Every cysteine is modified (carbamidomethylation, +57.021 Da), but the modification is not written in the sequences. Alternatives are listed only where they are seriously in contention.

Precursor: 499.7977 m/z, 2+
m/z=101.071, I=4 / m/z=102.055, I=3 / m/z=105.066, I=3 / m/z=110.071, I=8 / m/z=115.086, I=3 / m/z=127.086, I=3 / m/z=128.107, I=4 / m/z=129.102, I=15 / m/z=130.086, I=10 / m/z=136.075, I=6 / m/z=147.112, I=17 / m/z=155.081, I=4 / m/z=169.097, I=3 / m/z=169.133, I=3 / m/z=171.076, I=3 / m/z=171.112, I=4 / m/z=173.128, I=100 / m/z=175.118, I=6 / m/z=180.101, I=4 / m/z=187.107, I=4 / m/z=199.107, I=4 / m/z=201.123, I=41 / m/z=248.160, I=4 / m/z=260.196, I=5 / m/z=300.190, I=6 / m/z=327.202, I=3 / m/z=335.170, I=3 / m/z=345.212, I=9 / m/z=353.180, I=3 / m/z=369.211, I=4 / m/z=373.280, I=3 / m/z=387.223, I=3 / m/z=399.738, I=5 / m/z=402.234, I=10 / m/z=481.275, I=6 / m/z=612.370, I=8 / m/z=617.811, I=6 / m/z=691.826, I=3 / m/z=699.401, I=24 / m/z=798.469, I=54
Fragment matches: y1 +K = 147.112, y2 +T = 248.160, y3 +P = 345.212, y4 +G = 402.234, y6 +LP = 612.370, y7 +S = 699.401, y8 +V = 798.469, y8^2+ = 399.738, b2 +SI = 201.123, b3 +V = 300.190, b4 +S = 387.223, y1-18 = 129.102, y1-17 = 130.086, y3-18 = 327.202, y5-18 = 481.275, b4-18 = 369.211, a2 = 173.128, internal PG-28 = 127.086, internal PG = 155.081, internal VS-18 = 169.097, internal PT-28 = 171.112, internal VS = 187.107, internal PT = 199.107, internal PGPT = 353.180
Potential peptides: {"SIVSLPGPTK": "very high, 99%"}
Chemical formula: C45H79N11O14
Calculated mass: 997.5808 Da
Error: +0.1 ppm
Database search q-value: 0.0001
Taxon: Brugia malayi
Order not fixed by the main ion series: S1-I2, L5-P6

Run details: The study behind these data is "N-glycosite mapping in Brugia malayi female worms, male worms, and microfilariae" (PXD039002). Sampled organism(s): Brugia malayi. Worm lysis in SDS/DTT, FASP trypsin digestion, optional Fbs1-GYR N-glycopeptide enrichment, PNGase F deglycosylation in 18O water; nanoLC C18 (Aurora 25 cm) 180 min gradient, Q Exactive, top-10 stepped-energy HCD, technical triplicates. Sample details: material: whole worms; time: adult male; treatment: PNGase F deglycosylation in 18O water; extract: total tryptic peptides (no enrichment). Proteins were cut into peptides with trypsin. Instrument of acquisition: Q Exactive.